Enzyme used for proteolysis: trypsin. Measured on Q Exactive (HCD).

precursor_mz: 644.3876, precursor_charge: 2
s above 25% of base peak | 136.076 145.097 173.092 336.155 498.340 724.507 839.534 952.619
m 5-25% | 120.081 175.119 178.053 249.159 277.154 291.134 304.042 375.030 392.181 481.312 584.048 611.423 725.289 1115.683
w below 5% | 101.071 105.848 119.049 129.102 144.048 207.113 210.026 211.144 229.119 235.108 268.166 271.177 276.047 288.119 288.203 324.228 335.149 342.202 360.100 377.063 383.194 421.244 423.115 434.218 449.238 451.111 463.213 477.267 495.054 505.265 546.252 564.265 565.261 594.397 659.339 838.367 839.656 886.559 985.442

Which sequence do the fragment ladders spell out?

Precursor: m/z 644.3876; charge: 2+; neutral mass: 1286.761 Da.

For the y series, read from the C-terminus and start from water plus a proton (19.018):
y1 175.119: +156.101 = R
y2 288.203: +113.084 = L/I
y4 498.340: +210.137 = a mass that would fit L/I + P
y5 611.423: +113.083 = L/I
y6 724.507: +113.084 = L/I
y7 839.534: +115.027 = D
y8 952.619: +113.085 = L/I
y9 1115.683: +163.064 = Y
Whole peptide (MH+) minus the last y ion: 172.08 = a mass that would fit A + T

Series: b; read from: N-terminus; start: a proton (1.007):
b2 173.092: +172.085 = a mass that would fit A + T
b3 336.155: +163.063 = Y
b4 449.238: +113.083 = L/I
b5 564.265: +115.027 = D

Partial sequence: {172.085}YLDLL{210.137}LR. I and L are not distinguished.

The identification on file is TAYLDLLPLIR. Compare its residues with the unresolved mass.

TA weighs 172.085, for the gap of 172.085.
PL weighs 210.137, for the gap of 210.137.
The peptide's calculated mass is 1286.760 Da.

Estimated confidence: 0.99
Marked peaks:
| m/z | ion |
|---|---|
| 136.076 | immonium Y |
| 145.097 | a2 |
| 173.092 | b2 |
| 175.119 | y1 |
| 207.113 | int. AY-CO |
| 211.144 | int. LP |
| 229.119 | int. LD |
| 235.108 | int. AY |
| 249.159 | int. YL-CO |
| 271.177 | y2-NH3 |
| 277.154 | int. YL |
| 288.203 | y2 |
| 324.228 | int. LLP |
| 336.155 | b3 |
| 342.202 | int. LDL |
| 392.181 | int. YLD |
| 421.244 | a4 |
| 449.238 | b4 |
| 481.312 | y4-NH3 |
| 498.340 | y4 |
| 505.265 | int. YLDL |
| 546.252 | b5-H2O |
| 564.265 | b5 |
| 594.397 | y5-NH3 |
| 611.423 | y5 |
| 659.339 | b6-H2O |
| 724.507 | y6 |
| 839.534 | y7 |
| 952.619 | y8 |
| 1115.683 | y9 |